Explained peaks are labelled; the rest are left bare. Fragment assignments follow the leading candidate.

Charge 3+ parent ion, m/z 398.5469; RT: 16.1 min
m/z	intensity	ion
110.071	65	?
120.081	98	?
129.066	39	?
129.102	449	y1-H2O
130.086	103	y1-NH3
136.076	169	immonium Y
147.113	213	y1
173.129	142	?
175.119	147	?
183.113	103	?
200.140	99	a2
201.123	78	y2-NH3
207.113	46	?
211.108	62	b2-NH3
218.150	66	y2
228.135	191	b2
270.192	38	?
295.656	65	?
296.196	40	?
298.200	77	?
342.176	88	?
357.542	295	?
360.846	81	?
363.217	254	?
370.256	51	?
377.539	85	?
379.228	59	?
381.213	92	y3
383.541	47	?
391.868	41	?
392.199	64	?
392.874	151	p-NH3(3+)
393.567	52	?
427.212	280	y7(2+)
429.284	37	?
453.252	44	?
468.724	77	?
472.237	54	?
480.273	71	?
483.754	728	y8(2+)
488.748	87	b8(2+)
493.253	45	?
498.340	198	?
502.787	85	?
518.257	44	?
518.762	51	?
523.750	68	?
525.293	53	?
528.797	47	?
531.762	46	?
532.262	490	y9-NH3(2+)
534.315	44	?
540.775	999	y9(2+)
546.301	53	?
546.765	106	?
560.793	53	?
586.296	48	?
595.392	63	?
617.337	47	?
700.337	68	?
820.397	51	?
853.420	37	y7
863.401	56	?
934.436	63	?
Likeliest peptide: LNISRNDYAK
Confidence in the match: 99%
Molecular formula: C51H84N16O17; Precursor mass error: -1.0 ppm

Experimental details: The technique used to fragment the peptides was HCD. Source: synthetic peptides.